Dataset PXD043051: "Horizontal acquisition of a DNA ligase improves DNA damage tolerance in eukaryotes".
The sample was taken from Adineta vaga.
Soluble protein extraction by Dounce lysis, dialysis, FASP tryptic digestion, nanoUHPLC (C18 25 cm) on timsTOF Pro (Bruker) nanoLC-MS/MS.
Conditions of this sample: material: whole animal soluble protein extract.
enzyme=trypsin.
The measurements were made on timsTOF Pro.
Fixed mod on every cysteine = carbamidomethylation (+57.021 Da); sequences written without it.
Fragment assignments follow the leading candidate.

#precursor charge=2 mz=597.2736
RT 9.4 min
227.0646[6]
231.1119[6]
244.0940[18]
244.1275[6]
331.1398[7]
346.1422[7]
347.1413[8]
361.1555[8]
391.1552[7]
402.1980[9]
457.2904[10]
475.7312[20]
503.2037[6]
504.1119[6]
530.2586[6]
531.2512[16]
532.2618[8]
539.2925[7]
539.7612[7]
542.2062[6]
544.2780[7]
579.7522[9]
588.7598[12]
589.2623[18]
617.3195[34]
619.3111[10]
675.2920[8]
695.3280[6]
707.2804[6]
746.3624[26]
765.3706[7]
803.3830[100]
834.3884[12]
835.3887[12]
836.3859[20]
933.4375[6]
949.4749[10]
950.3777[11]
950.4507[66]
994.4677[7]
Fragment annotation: 457.2904 (y(4)); 617.3195 (y(5)); 746.3624 (y(6)); 803.3830 (y(7)); 402.1980 (y(7)++); 950.4507 (y(8)); 475.7312 (y(8)++); 539.7612 (y(9)++); 244.0940 (b(2)); 391.1552 (b(3)); 950.3777 (b(8)); 933.4375 (y(8)-NH3); 531.2512 (y(9)-NH3++); 227.0646 (b(2)-NH3); 588.7598 (precursor-NH3++); 503.2037 (int(ECGR)); 589.2623 (precursor-NH3++ M+1)
Best hit: DQFGECGRPK
Certainty: 99%
Also possible: n/a
Modifications: only the fixed ones
Chemical formula: C49H76N16O17S
Matched intensity: 66%
Cleavages seen: 7 of 9
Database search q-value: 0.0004
Order not shown by the fragments: G7-R8, P9-K10